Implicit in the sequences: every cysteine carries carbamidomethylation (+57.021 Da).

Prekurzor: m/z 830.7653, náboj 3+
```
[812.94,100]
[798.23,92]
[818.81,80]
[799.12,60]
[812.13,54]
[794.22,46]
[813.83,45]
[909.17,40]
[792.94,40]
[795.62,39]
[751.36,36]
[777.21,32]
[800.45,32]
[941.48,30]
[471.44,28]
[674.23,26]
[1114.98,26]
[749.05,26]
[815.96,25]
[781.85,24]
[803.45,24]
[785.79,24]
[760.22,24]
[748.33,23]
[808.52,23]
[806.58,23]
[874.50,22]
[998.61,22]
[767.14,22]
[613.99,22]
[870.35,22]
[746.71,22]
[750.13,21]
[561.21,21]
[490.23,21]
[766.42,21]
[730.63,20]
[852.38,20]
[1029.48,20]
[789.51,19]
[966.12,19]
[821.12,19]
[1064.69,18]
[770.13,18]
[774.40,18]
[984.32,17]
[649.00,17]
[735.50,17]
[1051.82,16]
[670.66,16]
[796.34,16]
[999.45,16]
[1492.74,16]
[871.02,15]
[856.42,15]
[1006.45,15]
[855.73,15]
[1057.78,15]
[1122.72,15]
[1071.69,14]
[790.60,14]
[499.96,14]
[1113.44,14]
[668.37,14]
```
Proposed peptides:
1. DFFLDLQNGTLDLGPGIIASAANK, 99%
Modifications: none | Matched intensity: 24% | Observed mass: 2489.274 Da | Order taken from the database: D1-L6, N8-T10, D12-L13, P15-G16, S20-K24
Ions assigned: 471.44 y10²⁺ | 490.23 y5 | 499.96 y11²⁺ | 561.21 y6 | 613.99 y13²⁺ | 670.66 y14²⁺ | 674.23 y7 | 746.71 b13²⁺ | 751.36 b6 | 766.42 b14-H2O²⁺ | 806.58 y17²⁺ | 852.38 b16²⁺ | 870.35 y18²⁺ | 909.17 b17²⁺ | 941.48 y10 | 998.61 y11 | 999.45 y11 M+1 | 1492.74 b13

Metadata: The peptides result from digestion with trypsin. Acquired with CID fragmentation. Fragments were measured at unit resolution, so match them within 0.5 m/z.